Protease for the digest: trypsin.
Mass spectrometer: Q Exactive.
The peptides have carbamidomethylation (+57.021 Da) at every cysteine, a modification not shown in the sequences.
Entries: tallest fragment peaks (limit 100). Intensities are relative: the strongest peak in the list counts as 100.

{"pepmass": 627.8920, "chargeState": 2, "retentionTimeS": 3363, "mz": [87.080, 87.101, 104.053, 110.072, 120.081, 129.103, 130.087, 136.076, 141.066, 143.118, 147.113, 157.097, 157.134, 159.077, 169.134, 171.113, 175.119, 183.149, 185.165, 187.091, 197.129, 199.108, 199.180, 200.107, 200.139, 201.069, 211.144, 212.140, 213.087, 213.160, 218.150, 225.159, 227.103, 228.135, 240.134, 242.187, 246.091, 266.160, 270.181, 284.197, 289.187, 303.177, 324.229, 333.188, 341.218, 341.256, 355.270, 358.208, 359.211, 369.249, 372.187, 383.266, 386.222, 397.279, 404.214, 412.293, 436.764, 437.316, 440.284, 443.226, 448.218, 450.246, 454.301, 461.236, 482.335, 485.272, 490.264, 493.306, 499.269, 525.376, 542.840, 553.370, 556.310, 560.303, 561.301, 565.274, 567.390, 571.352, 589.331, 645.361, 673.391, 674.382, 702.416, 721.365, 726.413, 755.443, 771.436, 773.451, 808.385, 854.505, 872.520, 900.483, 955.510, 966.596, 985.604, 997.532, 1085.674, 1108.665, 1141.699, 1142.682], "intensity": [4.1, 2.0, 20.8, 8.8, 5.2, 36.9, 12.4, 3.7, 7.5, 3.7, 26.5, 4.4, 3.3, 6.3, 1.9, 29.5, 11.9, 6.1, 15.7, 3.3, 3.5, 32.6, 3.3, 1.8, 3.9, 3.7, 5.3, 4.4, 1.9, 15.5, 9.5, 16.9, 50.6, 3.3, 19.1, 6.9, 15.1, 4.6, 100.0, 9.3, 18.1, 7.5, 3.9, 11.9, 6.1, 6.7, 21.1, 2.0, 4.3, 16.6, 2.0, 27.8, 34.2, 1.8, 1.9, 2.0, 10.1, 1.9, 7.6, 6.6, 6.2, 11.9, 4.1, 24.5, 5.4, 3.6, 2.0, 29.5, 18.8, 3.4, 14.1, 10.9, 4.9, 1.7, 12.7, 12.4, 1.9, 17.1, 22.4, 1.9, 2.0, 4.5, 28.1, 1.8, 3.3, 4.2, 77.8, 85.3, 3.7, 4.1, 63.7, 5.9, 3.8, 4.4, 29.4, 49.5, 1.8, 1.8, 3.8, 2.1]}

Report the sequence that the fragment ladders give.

The neutral mass is 1253.769 Da for the 2+ precursor at m/z 627.8920.

y ions in order from the C-terminus, measured from water plus a proton (19.018):
y1 147.113: +128.095 = K
y2 218.150: +71.037 = A
y3 289.187: +71.037 = A
y4 404.214: +115.027 = D
y5 461.236: +57.022 = G
y6 589.331: +128.095 = K
y7 702.416: +113.085 = L/I
y8 773.451: +71.035 = A
y9 872.520: +99.069 = V
y10 985.604: +113.084 = L/I
y 1141.699: +156.095 = tentatively R, or G + V, order unknown
Delta mass, final y ion to intact peptide (MH+): 113.08 = L/I

b ladder from the N-terminus, baseline proton = 1.007:
b2 171.113: +170.106 = tentatively A + V, or G + L/I, order unknown
b3 270.181: +99.068 = V
b4 383.266: +113.085 = L/I
b5 482.335: +99.069 = V
b6 553.370: +71.035 = A
b 966.596: +413.226 = an unresolved gap
b 1108.665: +142.069 = a mass that would fit A + A
Step from the last b ion to MH+ less water: 128.10 = K

From b 171.113, y 1141.699 and the neutral mass: 57.03 = G

The matching peptide is IGVLVALKGDAAK; 1253.771 Da is its calculated mass. Note that the steps do not separate L from I.

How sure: firm, 99%
Explained peaks: b3 270.181 | y8 773.451 | y9 872.520 | y1-H2O 129.103 | b2 171.113 | y10(2+) 493.306 | y10 985.604 | y7 702.416 | b4 383.266 | y1 147.113 | y5 461.236 | y6 589.331 | a4 355.270 | y3 289.187 | y12(2+) 571.352 | int(GVLV) 369.249 | int(VL-CO) 185.165 | int(VL) 213.160 | y11(2+) 542.840 | y1-NH3 130.087 | b6 553.370 | y9(2+) 436.764 | y2 218.150 | int(LVA) 284.197 | a3 242.187 | y5-H2O 443.226 | b5 482.335 | b10 966.596 | int(GV) 157.097 | y8-H2O 755.443 | y9-H2O 854.505 | y2-H2O 200.139 | y12 1141.699 | a2 143.118 | a6 525.376 | int(KGDA) 372.187 | int(VALK) 412.293 | y4 404.214 | int(LVAL) 397.279 | b12 1108.665